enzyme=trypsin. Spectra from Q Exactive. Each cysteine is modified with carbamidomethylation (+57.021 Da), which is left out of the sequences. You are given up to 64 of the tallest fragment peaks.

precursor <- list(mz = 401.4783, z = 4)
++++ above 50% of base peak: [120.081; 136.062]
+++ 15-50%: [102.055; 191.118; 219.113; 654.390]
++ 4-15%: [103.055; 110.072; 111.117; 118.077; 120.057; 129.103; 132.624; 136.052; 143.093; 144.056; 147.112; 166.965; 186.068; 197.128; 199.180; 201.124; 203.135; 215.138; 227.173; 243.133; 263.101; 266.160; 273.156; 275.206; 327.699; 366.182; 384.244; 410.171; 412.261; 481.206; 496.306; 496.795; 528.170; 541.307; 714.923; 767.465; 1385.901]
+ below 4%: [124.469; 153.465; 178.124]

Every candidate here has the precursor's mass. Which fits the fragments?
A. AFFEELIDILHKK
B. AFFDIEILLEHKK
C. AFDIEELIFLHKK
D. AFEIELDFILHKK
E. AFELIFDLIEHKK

B
How many b and y ions match? 5 for A, 11 for B, 4 for C, 4 for D and 9 for E.

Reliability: 99%
Interpreted peaks:
ion	m/z
y(1)	147.112
y(2)	275.206
y(3)	412.261
y(4)	541.307
y(5)	654.390
y(5)++	327.699
y(6)	767.465
y(6)++	384.244
b(2)	219.113
b(3)	366.182
b(4)	481.206
y(1)-H2O	129.103
y(8)-H2O++	496.306
y(8)-NH3++	496.795
a(2)	191.118
int. IL-CO	199.180
int. IE-CO	215.138
int. IL	227.173
int. IE	243.133
int. FD	263.101
int. HK	266.160
int. FFD	410.171
imm E	102.055
imm H	110.072
imm F	120.081